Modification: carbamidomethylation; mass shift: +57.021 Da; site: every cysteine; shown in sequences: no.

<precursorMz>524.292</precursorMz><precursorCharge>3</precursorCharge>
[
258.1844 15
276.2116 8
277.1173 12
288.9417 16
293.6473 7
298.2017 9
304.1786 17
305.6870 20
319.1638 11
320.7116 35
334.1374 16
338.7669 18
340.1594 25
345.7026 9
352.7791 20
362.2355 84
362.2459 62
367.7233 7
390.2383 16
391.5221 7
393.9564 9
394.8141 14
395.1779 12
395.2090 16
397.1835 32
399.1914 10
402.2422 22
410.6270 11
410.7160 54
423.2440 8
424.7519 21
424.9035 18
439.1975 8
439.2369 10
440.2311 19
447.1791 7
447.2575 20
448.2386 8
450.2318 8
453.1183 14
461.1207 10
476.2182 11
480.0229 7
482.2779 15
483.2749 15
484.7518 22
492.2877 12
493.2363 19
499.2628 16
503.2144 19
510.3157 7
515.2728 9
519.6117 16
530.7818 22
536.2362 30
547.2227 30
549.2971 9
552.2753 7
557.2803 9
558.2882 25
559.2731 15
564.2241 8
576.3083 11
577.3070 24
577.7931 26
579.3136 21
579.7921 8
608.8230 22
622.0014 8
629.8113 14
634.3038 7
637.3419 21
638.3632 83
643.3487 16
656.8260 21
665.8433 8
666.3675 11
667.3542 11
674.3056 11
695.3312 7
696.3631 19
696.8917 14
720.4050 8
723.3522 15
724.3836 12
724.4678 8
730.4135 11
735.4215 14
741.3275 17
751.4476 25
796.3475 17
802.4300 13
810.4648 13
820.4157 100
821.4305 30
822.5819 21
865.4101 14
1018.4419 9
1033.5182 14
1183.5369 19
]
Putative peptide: LKGPQNIPFEGDKK, highly likely
Mods: none; Calculated mass: 1569.8515 Da; Bonds covered: 6 of 13; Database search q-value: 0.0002; Order not fixed by the main ion series: L1-N6, D12-K14
Ions assigned: y2-NH3 258.18, PQN internal 340.16, y3 390.24, GPQN internal 397.18, y7++ 410.72, b8++ 424.75, y4 447.26, y9-H2O++ 515.27, y5-H2O 558.29, y5-NH3 559.27, y5 576.31, y10-NH3++ 579.79, b6 638.36, y12-NH3++ 656.83, b7 751.45, y7 820.42

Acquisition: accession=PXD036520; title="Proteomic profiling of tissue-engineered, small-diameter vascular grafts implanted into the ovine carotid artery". The sample analysed here came from Ovis aries. Proteolysis: trypsin. Mass spectrometer used: timsTOF Pro.